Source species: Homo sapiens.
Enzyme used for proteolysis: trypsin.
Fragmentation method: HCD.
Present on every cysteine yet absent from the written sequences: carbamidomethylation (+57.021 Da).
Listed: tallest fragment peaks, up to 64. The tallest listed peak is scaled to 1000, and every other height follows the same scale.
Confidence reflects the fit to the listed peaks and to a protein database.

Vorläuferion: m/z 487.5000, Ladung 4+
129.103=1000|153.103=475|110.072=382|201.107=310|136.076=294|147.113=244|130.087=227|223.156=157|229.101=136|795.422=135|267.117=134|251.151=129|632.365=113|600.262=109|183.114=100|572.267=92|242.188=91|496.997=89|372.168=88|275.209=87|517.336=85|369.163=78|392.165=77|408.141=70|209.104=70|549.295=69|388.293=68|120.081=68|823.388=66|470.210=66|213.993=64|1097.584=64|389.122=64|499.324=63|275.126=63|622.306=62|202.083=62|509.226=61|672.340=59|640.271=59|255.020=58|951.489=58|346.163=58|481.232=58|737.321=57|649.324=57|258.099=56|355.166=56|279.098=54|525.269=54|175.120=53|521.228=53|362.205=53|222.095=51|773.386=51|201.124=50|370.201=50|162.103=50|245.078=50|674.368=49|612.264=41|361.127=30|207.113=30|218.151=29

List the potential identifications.
PMYAHHISSKYDELKK
Est. probability: 99%

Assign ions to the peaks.
147.11 -> y1, 275.21 -> y2, 388.29 -> y3, 517.34 -> y4, 632.37 -> y5, 795.42 -> y6, 1097.58 -> y9, 549.30 -> y9^2, 674.37 -> y11^2, 229.10 -> b2, 392.17 -> b3, 600.26 -> b5, 737.32 -> b6, 369.16 -> b6^2, 129.10 -> y1-18, 130.09 -> y1-17, 499.32 -> y4-18, 201.11 -> a2, 572.27 -> a5, 346.16 -> internal AHH, 372.17 -> internal YAH, 408.14 -> internal YDE, 509.23 -> internal YAHH, 521.23 -> internal YDEL, 110.07 -> imm(H), 136.08 -> imm(Y)

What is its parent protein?
THO complex subunit 2 (THOC2, Q8NI27), residues 820 to 835.

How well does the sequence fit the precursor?
Against the calculated m/z of 487.5003, the error is -0.6 ppm.

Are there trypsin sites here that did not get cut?
The sequence shows 2: after K10 and K15.